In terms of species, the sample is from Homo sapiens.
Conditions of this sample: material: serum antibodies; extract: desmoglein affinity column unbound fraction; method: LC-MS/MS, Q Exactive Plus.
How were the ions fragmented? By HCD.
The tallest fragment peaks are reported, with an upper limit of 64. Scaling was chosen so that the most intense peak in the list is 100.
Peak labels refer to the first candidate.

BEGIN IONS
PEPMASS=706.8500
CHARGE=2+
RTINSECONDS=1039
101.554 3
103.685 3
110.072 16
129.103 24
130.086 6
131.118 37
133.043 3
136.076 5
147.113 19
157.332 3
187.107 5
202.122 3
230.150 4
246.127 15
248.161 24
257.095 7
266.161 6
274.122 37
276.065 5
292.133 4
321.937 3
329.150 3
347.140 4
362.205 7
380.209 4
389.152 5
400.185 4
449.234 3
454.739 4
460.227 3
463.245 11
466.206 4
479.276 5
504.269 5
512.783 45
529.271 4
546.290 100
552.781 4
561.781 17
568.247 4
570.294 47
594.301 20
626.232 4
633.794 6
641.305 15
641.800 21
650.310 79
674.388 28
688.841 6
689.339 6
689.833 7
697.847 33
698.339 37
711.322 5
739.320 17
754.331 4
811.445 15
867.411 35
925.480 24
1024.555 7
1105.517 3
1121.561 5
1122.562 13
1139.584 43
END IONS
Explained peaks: 147.11 -> y_1, 248.16 -> y_2, 362.21 -> y_3, 449.23 -> y_4, 546.29 -> y_5, 674.39 -> y_6, 811.45 -> y_7, 925.48 -> y_8, 463.25 -> y_8++, 1024.56 -> y_9, 512.78 -> y_9++, 1139.58 -> y_10, 570.29 -> y_10++, 650.31 -> y_11++, 274.12 -> b_2, 389.15 -> b_3, 739.32 -> b_6, 867.41 -> b_7, 633.79 -> b_11++, 129.10 -> y_1-H2O, 130.09 -> y_1-NH3, 230.15 -> y_2-H2O, 529.27 -> y_5-NH3, 454.74 -> y_8-NH3++, 504.27 -> y_9-NH3++, 1121.56 -> y_10-H2O, 1122.56 -> y_10-NH3, 561.78 -> y_10-NH3++, 641.31 -> y_11-H2O++, 641.80 -> y_11-NH3++, 246.13 -> a_2, 711.32 -> a_6, 697.85 -> precursor-H2O++, 698.34 -> precursor-NH3++, 266.16 -> int. HK, 276.07 -> int. C[Carbamidomethyl]N[Deamidated], 400.19 -> int. PSNT, 466.21 -> int. N[Deamidated]VNH, 479.28 -> int. VNHK, 110.07 -> imm. H, 133.04 -> imm. C(cam)
Leading candidate: IC[Carbamidomethyl]N[Deamidated]VNHKPSNTK, 99%
Modifications: carbamidomethylation on C2 and deamidation on N3; Molecular formula: C58H97N19O20S; Mass error: -1.7 ppm; Bond coverage: 11 of 11; Measured neutral mass: 1411.685 Da; Stretches of unproven order: none